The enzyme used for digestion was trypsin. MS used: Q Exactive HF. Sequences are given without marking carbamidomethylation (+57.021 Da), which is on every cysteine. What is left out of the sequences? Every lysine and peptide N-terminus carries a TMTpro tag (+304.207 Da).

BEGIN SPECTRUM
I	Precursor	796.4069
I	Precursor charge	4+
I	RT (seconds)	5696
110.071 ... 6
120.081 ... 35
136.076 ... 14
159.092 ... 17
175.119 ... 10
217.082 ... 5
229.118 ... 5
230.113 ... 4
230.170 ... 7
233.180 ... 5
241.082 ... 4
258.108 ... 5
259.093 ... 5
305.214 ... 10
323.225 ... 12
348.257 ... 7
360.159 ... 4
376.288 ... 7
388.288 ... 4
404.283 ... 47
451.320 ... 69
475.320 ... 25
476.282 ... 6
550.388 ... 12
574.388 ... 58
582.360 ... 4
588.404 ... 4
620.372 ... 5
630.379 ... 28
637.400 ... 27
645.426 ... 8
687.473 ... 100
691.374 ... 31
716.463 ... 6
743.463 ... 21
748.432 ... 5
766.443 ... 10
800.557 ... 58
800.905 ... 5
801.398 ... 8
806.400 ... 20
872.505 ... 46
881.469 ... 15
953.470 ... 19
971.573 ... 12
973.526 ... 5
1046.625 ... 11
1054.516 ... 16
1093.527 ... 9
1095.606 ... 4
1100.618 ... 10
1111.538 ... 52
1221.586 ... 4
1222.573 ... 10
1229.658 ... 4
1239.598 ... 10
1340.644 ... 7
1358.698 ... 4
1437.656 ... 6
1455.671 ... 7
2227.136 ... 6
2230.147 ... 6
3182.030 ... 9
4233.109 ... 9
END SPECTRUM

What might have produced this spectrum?
VPELEVEEENQVQEMTLDEWK (99%)

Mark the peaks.
159.092	imm. W
305.214	cleaved tag
376.288	a1
404.283	b1
451.320	y1
620.372	y2-NH3
630.379	b3
637.400	y2
743.463	b4
748.432	y3-H2O
766.443	y3
872.505	b5
881.469	y4
971.573	b6
1095.606	y6
1100.618	b7
1229.658	b8
1358.698	b9
Likely interfering peptide: VAVLLMDTQGTFDSQSTLR [z=3] - y1 175.119, b2 475.320, y4 476.282, b3 574.388, b4 687.473, y6 691.374, b5 800.557, y7 806.400, y8 953.470, b7 1046.625, y9 1054.516, y10 1111.538, y11 1239.598, y12 1340.644, y13 1455.671